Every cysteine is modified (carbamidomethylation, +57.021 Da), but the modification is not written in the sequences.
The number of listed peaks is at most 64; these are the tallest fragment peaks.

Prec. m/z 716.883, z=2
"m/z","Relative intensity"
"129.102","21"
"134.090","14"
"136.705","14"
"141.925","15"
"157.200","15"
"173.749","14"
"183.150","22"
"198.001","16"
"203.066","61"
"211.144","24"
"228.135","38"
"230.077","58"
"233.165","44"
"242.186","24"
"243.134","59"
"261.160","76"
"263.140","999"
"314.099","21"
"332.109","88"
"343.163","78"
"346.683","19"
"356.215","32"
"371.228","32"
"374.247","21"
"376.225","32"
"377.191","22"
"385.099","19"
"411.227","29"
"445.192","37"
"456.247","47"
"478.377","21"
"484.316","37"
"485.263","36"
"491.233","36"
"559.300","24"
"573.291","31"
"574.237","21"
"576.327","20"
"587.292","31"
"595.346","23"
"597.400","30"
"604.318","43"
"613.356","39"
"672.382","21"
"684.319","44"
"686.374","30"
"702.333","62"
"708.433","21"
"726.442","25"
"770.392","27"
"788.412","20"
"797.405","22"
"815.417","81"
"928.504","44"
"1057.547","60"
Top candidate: SDELKELLELPF [99%]
Chemical formula: C66H105N13O22
Calculated mass: 1431.7497 Da
Explained intensity: 66%
Backbone bonds with an ion: 9 of 11
Measured neutral mass: 1431.751 Da
Order not fixed by the main ion series: S1-D2, P11-F12
Peak assignments: 183.150 int LP-CO, 203.066 b2+, 211.144 int LP, 242.186 int LK, 243.134 int EL, 263.140 y2+, 314.099 b3-H2O+, 332.109 b3+, 371.228 int ELK, 376.225 y3+, 445.192 b4+, 456.247 b8-NH3++, 484.316 int LKEL, 485.263 int ELLE, 573.291 b5+, 684.319 b6-H2O+, 702.333 b6+, 797.405 b7-H2O+, 815.417 b7+, 928.504 b8+, 1057.547 b9+

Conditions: Sample from Caenorhabditis elegans. Experimental condition: strain: syp-4::ha(ie29); gfp::cosa-1(meIs8); genotype: HA-tagged SYP-4, GFP-tagged COSA-1; material: meiotic nuclei from germline; time: young adult (48 hours after L1); medium: peptone-enriched nematode growth medium with E. coli OP50; treatment: bait: anti-HA antibody (SYP-4::HA); extract: anti-HA immunoprecipitation, in-gel digestion. Digestion enzyme: chymotrypsin.